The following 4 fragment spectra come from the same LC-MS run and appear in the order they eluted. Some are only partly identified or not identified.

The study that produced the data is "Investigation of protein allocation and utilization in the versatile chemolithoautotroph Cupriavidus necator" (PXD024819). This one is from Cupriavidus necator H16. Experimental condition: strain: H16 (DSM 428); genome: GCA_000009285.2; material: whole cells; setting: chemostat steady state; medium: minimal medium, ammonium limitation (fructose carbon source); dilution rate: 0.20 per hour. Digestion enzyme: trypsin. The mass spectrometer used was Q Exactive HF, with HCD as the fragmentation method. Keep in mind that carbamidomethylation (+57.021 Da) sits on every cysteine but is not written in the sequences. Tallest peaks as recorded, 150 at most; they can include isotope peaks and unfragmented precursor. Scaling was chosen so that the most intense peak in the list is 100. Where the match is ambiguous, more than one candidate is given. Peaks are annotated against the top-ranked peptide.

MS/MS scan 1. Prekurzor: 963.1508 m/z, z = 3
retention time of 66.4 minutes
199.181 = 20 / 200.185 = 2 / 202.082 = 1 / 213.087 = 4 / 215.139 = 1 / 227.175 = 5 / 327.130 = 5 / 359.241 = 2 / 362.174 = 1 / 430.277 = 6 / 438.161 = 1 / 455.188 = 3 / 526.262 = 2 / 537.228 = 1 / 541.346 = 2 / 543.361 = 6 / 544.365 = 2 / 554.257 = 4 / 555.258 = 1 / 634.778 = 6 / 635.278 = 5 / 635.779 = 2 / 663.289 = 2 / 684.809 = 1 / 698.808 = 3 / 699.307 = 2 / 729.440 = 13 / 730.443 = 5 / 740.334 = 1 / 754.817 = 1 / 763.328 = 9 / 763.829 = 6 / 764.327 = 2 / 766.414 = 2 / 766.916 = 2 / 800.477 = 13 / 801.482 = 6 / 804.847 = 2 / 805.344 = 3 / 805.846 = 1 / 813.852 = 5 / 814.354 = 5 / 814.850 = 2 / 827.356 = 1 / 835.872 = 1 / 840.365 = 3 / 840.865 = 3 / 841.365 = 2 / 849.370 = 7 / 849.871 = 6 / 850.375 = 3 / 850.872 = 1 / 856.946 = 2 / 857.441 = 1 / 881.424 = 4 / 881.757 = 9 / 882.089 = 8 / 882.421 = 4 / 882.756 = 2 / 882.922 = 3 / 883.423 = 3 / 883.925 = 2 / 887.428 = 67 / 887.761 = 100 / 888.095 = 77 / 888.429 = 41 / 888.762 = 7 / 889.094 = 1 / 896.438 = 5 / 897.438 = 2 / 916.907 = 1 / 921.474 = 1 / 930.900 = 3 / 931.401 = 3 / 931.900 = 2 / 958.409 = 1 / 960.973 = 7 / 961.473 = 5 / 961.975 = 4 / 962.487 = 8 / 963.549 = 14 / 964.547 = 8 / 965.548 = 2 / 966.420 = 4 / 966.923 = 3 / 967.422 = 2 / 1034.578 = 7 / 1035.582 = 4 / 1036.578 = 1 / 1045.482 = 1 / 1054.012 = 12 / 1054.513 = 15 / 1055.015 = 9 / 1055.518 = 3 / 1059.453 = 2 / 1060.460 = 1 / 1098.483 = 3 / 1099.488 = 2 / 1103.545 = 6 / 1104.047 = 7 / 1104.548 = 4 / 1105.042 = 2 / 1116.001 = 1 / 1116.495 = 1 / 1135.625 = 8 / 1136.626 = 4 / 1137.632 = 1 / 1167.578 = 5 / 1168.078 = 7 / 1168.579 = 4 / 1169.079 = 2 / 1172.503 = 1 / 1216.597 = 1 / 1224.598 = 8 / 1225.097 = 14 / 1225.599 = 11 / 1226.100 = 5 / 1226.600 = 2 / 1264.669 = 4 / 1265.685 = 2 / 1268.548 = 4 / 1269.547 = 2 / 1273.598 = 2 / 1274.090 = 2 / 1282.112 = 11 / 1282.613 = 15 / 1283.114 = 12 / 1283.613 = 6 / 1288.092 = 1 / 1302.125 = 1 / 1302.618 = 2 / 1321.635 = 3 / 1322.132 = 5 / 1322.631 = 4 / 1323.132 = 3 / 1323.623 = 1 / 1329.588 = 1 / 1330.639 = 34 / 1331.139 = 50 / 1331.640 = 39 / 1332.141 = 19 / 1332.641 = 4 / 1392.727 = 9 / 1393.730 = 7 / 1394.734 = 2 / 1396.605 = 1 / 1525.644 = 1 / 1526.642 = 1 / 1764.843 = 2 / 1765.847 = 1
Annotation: {"199.18": "a(2)", "200.19": "a(2) iso1", "213.09": "internal-PN[Deamidated]", "227.18": "b(2)", "327.13": "internal-PN[Deamidated]N", "359.24": "y(3)", "430.28": "y(4)", "455.19": "internal-PN[Deamidated]NQ", "543.36": "y(5)", "544.37": "y(5) iso1", "554.26": "internal-PN[Deamidated]NQV", "555.26": "internal-PN[Deamidated]NQV iso1", "729.44": "y(6)", "730.44": "y(6) iso1", "740.33": "internal-PN[Deamidated]NQVW", "800.48": "y(7)", "801.48": "y(7) iso1", "887.43": "y(23)³⁺", "887.76": "y(23)³⁺ iso1", "888.10": "y(23)³⁺ iso2", "888.43": "y(23)³⁺ iso3", "960.97": "y(17)²⁺", "961.47": "y(17)²⁺ iso1", "961.98": "y(17)²⁺ iso2", "1034.58": "y(9)", "1035.58": "y(9) iso1", "1036.58": "y(9) iso2", "1054.01": "y(18)²⁺", "1054.51": "y(18)²⁺ iso1", "1055.02": "y(18)²⁺ iso2", "1055.52": "y(18)²⁺ iso3", "1103.55": "y(19)²⁺", "1104.05": "y(19)²⁺ iso1", "1104.55": "y(19)²⁺ iso2", "1105.04": "y(19)²⁺ iso3", "1135.63": "y(10)", "1136.63": "y(10) iso1", "1137.63": "y(10) iso2", "1167.58": "y(20)²⁺", "1168.08": "y(20)²⁺ iso1", "1168.58": "y(20)²⁺ iso2", "1169.08": "y(20)²⁺ iso3", "1224.60": "y(21)²⁺", "1225.10": "y(21)²⁺ iso1", "1225.60": "y(21)²⁺ iso2", "1226.10": "y(21)²⁺ iso3", "1264.67": "y(11)", "1273.60": "y(22)-NH3²⁺", "1274.09": "y(22)-NH3²⁺ iso1", "1282.11": "y(22)²⁺", "1282.61": "y(22)²⁺ iso1", "1283.11": "y(22)²⁺ iso2", "1283.61": "y(22)²⁺ iso3", "1321.64": "y(23)-H2O²⁺", "1322.13": "y(23)-H2O²⁺ iso1", "1322.63": "y(23)-H2O²⁺ iso2", "1323.13": "y(23)-H2O²⁺ iso3", "1330.64": "y(23)²⁺", "1331.14": "y(23)²⁺ iso1", "1331.64": "y(23)²⁺ iso2", "1332.14": "y(23)²⁺ iso3", "1392.73": "y(13)", "1393.73": "y(13) iso1", "1394.73": "y(13) iso2", "1764.84": "y(16)", "1765.85": "y(16) iso1"}
Peptide matches:
#1 LIPN[Deamidated]NQVWRPCDGAETAYAWLAALR at M+1 65%
#2 LIPNN[Deamidated]QVWRPCDGAETAYAWLAALR at M+1 20%
Species: Cupriavidus necator

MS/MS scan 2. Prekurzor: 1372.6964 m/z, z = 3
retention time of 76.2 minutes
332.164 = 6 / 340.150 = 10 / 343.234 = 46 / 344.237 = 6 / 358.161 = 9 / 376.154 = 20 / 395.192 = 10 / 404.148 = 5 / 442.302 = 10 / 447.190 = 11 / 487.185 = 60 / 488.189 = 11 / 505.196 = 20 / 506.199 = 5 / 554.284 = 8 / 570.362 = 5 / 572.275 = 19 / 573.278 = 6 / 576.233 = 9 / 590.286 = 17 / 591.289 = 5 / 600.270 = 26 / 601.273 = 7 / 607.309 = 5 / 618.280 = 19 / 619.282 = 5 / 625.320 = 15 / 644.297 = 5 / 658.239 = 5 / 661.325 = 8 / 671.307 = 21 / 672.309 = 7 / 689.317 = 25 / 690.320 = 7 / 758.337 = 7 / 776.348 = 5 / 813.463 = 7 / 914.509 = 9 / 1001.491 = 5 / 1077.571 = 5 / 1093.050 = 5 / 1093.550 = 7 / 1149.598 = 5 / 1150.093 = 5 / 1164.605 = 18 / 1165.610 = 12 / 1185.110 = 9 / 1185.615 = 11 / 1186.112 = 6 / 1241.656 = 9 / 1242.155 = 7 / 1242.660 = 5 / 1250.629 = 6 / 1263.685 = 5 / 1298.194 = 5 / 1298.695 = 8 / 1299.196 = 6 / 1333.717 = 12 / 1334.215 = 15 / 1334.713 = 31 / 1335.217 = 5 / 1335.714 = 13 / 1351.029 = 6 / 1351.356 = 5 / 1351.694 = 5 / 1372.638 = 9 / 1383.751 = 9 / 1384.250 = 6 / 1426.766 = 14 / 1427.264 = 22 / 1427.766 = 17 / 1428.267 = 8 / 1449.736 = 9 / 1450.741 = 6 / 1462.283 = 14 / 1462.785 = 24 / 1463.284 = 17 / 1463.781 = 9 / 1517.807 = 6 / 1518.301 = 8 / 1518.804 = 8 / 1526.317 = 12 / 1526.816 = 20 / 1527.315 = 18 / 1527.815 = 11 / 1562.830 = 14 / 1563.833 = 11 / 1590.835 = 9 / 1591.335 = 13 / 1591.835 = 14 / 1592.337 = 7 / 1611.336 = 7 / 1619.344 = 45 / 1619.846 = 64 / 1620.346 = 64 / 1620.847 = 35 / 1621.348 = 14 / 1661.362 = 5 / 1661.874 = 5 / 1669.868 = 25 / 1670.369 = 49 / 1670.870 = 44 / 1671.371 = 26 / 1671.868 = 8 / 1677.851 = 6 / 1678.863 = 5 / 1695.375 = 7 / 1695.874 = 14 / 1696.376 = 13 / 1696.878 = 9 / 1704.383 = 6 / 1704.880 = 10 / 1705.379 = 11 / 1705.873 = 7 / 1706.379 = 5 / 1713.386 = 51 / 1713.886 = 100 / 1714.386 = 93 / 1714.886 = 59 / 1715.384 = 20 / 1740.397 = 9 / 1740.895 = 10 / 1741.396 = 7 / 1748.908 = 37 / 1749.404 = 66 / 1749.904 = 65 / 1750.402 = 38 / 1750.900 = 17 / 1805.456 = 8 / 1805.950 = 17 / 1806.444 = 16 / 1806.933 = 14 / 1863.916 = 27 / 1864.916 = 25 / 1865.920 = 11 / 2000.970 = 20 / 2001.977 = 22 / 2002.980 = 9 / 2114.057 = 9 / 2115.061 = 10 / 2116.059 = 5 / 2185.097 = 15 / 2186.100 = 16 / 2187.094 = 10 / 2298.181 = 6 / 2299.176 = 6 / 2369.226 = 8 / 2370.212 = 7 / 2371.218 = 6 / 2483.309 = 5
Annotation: {"332.16": "internal-M[Oxidation]LA", "340.15": "b(3)-H2O", "343.23": "y(3)", "344.24": "y(3) iso1", "358.16": "b(3)", "376.15": "internal-LDM[Oxidation]", "442.30": "y(4)", "447.19": "internal-DM[Oxidation]LA", "487.19": "b(4)-H2O", "488.19": "b(4)-H2O iso1", "505.20": "b(4)", "506.20": "b(4) iso1", "554.28": "b(5)-CH4SO", "570.36": "y(5)", "590.29": "a(5)", "591.29": "a(5) iso1", "600.27": "b(5)-H2O", "601.27": "b(5)-H2O iso1", "618.28": "b(5)", "619.28": "b(5) iso1", "625.32": "b(6)-CH4SO", "661.33": "a(6)", "671.31": "b(6)-H2O", "672.31": "b(6)-H2O iso1", "689.32": "b(6)", "690.32": "b(6) iso1", "758.34": "b(7)-H2O", "776.35": "b(7)", "813.46": "y(7)", "914.51": "y(8)", "1077.57": "y(9)", "1093.05": "y(20)²⁺", "1093.55": "y(20)²⁺ iso1", "1149.60": "y(21)²⁺", "1150.09": "y(21)²⁺ iso1", "1164.61": "y(10)", "1165.61": "y(10) iso1", "1185.11": "y(22)²⁺", "1185.62": "y(22)²⁺ iso1", "1186.11": "y(22)²⁺ iso2", "1241.66": "y(23)²⁺", "1242.16": "y(23)²⁺ iso1", "1242.66": "y(23)²⁺ iso2", "1263.69": "y(11)", "1298.19": "y(24)²⁺", "1298.70": "y(24)²⁺ iso1", "1299.20": "y(24)²⁺ iso2", "1333.72": "y(25)²⁺", "1334.22": "y(25)²⁺ iso1", "1334.71": "y(12)", "1335.71": "y(12) iso1", "1426.77": "y(27)²⁺", "1427.26": "y(27)²⁺ iso1", "1427.77": "y(27)²⁺ iso2", "1428.27": "y(27)²⁺ iso3", "1449.74": "y(13)", "1450.74": "y(13) iso1", "1462.28": "y(28)²⁺", "1462.79": "y(28)²⁺ iso1", "1463.28": "y(28)²⁺ iso2", "1463.78": "y(28)²⁺ iso3", "1517.81": "y(29)-NH3²⁺", "1518.30": "y(29)-NH3²⁺ iso1", "1518.80": "y(29)-NH3²⁺ iso2", "1526.32": "y(29)²⁺", "1526.82": "y(29)²⁺ iso1", "1527.32": "y(29)²⁺ iso2", "1527.82": "y(29)²⁺ iso3", "1562.83": "y(14)", "1563.83": "y(14) iso1", "1590.84": "y(30)²⁺", "1591.34": "y(30)²⁺ iso1", "1591.84": "y(30)²⁺ iso2", "1592.34": "y(30)²⁺ iso3", "1619.34": "y(31)²⁺", "1619.85": "y(31)²⁺ iso1", "1620.35": "y(31)²⁺ iso2", "1620.85": "y(31)²⁺ iso3", "1661.36": "y(32)-NH3²⁺", "1661.87": "y(32)-NH3²⁺ iso1", "1669.87": "y(32)²⁺", "1670.37": "y(32)²⁺ iso1", "1670.87": "y(32)²⁺ iso2", "1671.37": "y(32)²⁺ iso3", "1677.85": "y(15)", "1678.86": "y(15) iso1", "1704.38": "y(33)-H2O²⁺", "1704.88": "y(33)-H2O²⁺ iso1", "1705.38": "y(33)-H2O²⁺ iso2", "1705.87": "y(33)-H2O²⁺ iso3", "1713.39": "y(33)²⁺", "1713.89": "y(33)²⁺ iso1", "1714.39": "y(33)²⁺ iso2", "1714.89": "y(33)²⁺ iso3", "1748.91": "y(34)²⁺", "1749.40": "y(34)²⁺ iso1", "1749.90": "y(34)²⁺ iso2", "1750.40": "y(34)²⁺ iso3", "1805.46": "y(35)²⁺", "1805.95": "y(35)²⁺ iso1", "1806.44": "y(35)²⁺ iso2", "1806.93": "y(35)²⁺ iso3", "1863.92": "y(17)", "1864.92": "y(17) iso1", "1865.92": "y(17) iso2", "2000.97": "y(18)", "2001.98": "y(18) iso1", "2002.98": "y(18) iso2", "2114.06": "y(19)", "2115.06": "y(19) iso1", "2116.06": "y(19) iso2", "2185.10": "y(20)", "2186.10": "y(20) iso1", "2187.09": "y(20) iso2", "2298.18": "y(21)", "2299.18": "y(21) iso1", "2369.23": "y(22)", "2370.21": "y(22) iso1", "2371.22": "y(22) iso2"}
Peptide matches:
#1 ELDM[Oxidation]LASTGEQASVALLAIALHGEDIDAVSYTGWQVPVK at M+2 99%
PTMs: oxidation on M4
Species: Cupriavidus necator
Residues whose order the peaks leave open: E1-D3, S13-V14, G23-E24, G33-W34, P37-K39

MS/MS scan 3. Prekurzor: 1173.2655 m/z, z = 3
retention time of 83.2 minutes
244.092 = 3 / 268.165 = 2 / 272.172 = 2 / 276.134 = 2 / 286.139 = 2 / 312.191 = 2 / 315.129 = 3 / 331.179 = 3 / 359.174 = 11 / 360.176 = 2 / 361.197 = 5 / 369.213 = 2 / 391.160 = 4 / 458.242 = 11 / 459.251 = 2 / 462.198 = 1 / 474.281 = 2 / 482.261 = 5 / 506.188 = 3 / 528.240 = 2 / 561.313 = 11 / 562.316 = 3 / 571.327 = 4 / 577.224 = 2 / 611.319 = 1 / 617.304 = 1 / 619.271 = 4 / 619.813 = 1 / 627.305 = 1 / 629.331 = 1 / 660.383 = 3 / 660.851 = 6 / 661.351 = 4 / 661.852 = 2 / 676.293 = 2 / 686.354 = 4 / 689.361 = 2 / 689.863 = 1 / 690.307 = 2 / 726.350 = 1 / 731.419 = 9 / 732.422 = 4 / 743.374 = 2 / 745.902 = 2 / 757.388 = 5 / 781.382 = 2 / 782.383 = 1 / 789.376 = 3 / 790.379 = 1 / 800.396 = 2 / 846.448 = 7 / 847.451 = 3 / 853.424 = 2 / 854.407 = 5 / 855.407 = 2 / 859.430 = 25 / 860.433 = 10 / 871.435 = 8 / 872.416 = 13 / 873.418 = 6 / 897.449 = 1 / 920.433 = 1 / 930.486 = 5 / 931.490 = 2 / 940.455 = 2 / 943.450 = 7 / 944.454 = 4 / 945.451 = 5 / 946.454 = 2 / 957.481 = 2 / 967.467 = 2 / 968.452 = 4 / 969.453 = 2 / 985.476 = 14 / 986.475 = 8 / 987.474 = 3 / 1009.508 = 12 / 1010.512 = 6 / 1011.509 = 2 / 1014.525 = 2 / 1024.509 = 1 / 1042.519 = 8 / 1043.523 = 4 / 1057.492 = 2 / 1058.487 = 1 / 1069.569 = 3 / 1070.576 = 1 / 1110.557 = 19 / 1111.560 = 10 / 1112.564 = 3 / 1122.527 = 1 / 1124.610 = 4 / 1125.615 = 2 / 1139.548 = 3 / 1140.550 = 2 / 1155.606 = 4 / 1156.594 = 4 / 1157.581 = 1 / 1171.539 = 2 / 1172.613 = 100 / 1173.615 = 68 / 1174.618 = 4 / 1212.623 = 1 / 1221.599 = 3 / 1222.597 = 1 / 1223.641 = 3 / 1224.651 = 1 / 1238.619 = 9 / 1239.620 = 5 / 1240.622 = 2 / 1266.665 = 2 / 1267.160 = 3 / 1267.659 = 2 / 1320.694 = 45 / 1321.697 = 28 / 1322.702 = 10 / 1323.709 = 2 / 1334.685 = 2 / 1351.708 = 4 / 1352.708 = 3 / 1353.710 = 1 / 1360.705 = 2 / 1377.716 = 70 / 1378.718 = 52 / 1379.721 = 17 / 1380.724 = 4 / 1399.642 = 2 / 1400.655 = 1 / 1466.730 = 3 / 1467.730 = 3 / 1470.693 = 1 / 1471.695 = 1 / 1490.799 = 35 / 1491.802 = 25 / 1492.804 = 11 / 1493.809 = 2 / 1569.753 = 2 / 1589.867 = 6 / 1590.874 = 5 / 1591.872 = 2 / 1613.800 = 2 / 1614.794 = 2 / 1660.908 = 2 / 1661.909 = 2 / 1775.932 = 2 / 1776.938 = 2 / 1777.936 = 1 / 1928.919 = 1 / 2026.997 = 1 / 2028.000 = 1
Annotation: {"244.09": "internal-QD", "268.17": "internal-IGP", "276.13": "internal-FQ", "286.14": "internal-LDG", "312.19": "internal-PIT", "315.13": "internal-QDA", "331.18": "a(3)", "359.17": "b(3)", "360.18": "b(3) iso1", "361.20": "y(2)", "369.21": "internal-GPIT", "391.16": "internal-DFQ", "458.24": "b(4)", "462.20": "internal-FQDA", "474.28": "y(3)", "482.26": "internal-PGVLD", "506.19": "internal-DFQD", "561.31": "y(4)", "562.32": "y(4) iso1", "571.33": "b(5)", "629.33": "internal-PGVLDF", "660.38": "y(5)", "660.85": "y(11)²⁺", "661.35": "y(11)²⁺ iso1", "661.85": "y(11)²⁺ iso2", "686.35": "b(6)", "689.36": "y(12)²⁺", "689.86": "y(12)²⁺ iso1", "726.35": "b(7)-NH3", "731.42": "y(6)", "732.42": "y(6) iso1", "743.37": "b(7)", "745.90": "y(13)²⁺", "800.40": "b(8)", "846.45": "y(7)", "847.45": "y(7) iso1", "853.42": "b(9)-H2O", "854.41": "b(9)-NH3", "855.41": "b(9)-NH3 iso1", "871.44": "b(9)", "957.48": "a(10)", "967.47": "b(10)-H2O", "968.45": "b(10)-NH3", "969.45": "b(10)-NH3 iso1", "985.48": "b(10)", "986.48": "b(10) iso1", "987.47": "b(10) iso2", "1009.51": "y(8)", "1010.51": "y(8) iso1", "1011.51": "y(8) iso2", "1110.56": "y(9)", "1111.56": "a(12)", "1112.56": "a(12) iso1", "1122.53": "b(12)-NH3", "1139.55": "b(12)", "1140.55": "b(12) iso1", "1221.60": "b(13)-NH3", "1222.60": "b(13)-NH3 iso1", "1223.64": "y(10)", "1224.65": "y(10) iso1", "1238.62": "b(13)", "1239.62": "b(13) iso1", "1240.62": "b(13) iso2", "1266.67": "y(23)²⁺", "1267.16": "y(23)²⁺ iso1", "1267.66": "y(23)²⁺ iso2", "1320.69": "y(11)", "1321.70": "y(11) iso1", "1322.70": "y(11) iso2", "1323.71": "a(14)", "1334.69": "b(14)-NH3", "1351.71": "b(14)", "1352.71": "b(14) iso1", "1353.71": "b(14) iso2", "1377.72": "y(12)", "1378.72": "y(12) iso1", "1379.72": "y(12) iso2", "1380.72": "y(12) iso3", "1466.73": "b(15)", "1467.73": "b(15) iso1", "1490.80": "y(13)", "1491.80": "y(13) iso1", "1492.80": "y(13) iso2", "1493.81": "y(13) iso3", "1589.87": "y(14)", "1590.87": "y(14) iso1", "1591.87": "y(14) iso2", "1613.80": "b(16)", "1614.79": "b(16) iso1", "1660.91": "y(15)", "1661.91": "y(15) iso1", "1775.93": "y(16)", "1776.94": "y(16) iso1", "1777.94": "y(16) iso2", "2027.00": "b(20)", "2028.00": "b(20) iso1"}
Peptide matches:
#1 NLMVLDGGANPGVLDFQDAVIGPITYDAVSLWR at M+1 99%
PTMs: none
Species: Cupriavidus necator
Residues whose order the peaks leave open: N1-M3, P11-G12, W32-R33

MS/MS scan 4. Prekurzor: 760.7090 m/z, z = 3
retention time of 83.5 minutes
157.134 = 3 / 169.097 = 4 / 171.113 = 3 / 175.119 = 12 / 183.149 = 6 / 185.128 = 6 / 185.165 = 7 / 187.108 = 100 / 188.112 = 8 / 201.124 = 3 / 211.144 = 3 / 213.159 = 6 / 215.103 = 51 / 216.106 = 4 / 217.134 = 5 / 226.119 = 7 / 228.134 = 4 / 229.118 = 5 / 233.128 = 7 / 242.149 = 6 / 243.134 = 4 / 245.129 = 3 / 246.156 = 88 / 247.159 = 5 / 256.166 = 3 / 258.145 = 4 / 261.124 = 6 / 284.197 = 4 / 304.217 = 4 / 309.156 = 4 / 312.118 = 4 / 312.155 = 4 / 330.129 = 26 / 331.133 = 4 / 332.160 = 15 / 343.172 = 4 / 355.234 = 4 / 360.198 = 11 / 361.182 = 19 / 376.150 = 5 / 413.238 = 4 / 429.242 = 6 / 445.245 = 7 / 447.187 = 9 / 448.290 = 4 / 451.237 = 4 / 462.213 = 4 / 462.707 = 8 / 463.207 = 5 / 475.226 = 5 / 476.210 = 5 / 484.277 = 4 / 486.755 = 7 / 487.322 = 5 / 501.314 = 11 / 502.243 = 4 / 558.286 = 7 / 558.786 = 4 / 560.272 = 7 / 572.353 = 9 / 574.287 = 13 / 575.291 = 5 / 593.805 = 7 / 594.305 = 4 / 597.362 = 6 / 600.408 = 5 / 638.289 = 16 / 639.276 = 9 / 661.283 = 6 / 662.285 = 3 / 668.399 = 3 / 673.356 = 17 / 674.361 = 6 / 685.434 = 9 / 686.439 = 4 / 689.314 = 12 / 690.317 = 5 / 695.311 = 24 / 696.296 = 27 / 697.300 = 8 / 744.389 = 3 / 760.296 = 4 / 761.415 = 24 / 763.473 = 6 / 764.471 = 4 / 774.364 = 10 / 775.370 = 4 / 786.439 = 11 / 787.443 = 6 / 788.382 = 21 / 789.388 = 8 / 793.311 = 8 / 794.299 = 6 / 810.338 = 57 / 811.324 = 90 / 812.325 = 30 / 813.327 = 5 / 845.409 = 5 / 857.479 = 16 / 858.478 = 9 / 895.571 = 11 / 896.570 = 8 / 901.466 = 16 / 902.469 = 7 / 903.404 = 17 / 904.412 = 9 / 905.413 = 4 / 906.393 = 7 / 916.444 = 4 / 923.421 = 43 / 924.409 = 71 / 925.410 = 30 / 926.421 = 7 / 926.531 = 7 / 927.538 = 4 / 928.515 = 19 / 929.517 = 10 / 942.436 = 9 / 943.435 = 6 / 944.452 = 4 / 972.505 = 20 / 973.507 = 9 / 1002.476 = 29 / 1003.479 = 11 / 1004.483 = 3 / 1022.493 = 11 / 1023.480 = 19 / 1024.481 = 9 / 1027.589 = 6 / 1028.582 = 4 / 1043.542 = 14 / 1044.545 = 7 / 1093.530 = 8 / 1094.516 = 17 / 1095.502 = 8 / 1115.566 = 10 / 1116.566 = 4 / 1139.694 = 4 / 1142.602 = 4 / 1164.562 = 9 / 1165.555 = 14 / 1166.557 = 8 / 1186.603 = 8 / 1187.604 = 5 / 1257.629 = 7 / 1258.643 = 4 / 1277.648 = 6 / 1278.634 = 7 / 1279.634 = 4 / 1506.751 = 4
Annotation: {"157.13": "internal-AL-CO", "171.11": "internal-AV", "175.12": "y(1)", "185.13": "internal-AL", "185.17": "internal-VL-CO", "187.11": "a(2)", "188.11": "a(2) iso1", "201.12": "internal-EV-CO", "213.16": "internal-VL", "215.10": "b(2)", "216.11": "b(2) iso1", "229.12": "internal-EV", "233.13": "internal-PY-CO", "242.15": "internal-AAV", "243.13": "internal-LE", "246.16": "y(2)", "247.16": "y(2) iso1", "256.17": "internal-LAA", "261.12": "internal-PY", "284.20": "internal-VLA", "312.12": "b(3)-H2O", "312.16": "internal-VDP", "330.13": "b(3)", "331.13": "b(3) iso1", "332.16": "internal-PYA", "343.17": "y(3)-H2O", "355.23": "internal-VLAA", "361.18": "y(3)", "376.15": "internal-DPY", "413.24": "internal-ALEV", "445.25": "internal-PYAL", "447.19": "internal-DPYA", "462.71": "y(8)²⁺", "463.21": "y(8)²⁺ iso1", "476.21": "y(4)", "574.29": "internal-PYALE", "575.29": "internal-PYALE iso1", "639.28": "y(5)", "661.28": "b(6)", "662.29": "b(6) iso1", "673.36": "internal-PYALEV", "674.36": "internal-PYALEV iso1", "696.30": "y(6)", "697.30": "y(6) iso1", "774.36": "b(7)", "775.37": "b(7) iso1", "793.31": "y(7)-H2O", "794.30": "y(7)-NH3", "811.32": "y(7)", "812.33": "y(7) iso1", "813.33": "y(7) iso2", "903.40": "b(8)", "904.41": "b(8) iso1", "905.41": "b(8) iso2", "906.39": "y(8)-H2O", "924.41": "y(8)", "925.41": "y(8) iso1", "926.42": "y(8) iso2", "1002.48": "b(9)", "1003.48": "b(9) iso1", "1004.48": "b(9) iso2", "1023.48": "y(9)", "1024.48": "y(9) iso1", "1094.52": "y(10)", "1115.57": "b(10)", "1116.57": "b(10) iso1", "1165.56": "y(11)", "1166.56": "y(11) iso1", "1186.60": "b(11)", "1187.60": "b(11) iso1", "1257.63": "b(12)", "1258.64": "b(12) iso1", "1278.63": "y(12)", "1279.63": "y(12) iso1", "1506.75": "y(14)"}
Peptide matches:
#1 DVDPYALEVLAAVLN[Deamidated]GYDN[Deamidated]AR 95%
PTMs: deamidation on N15 and deamidation on N19
Species: Cupriavidus necator
Residues whose order the peaks leave open: D1-V2, P4-A6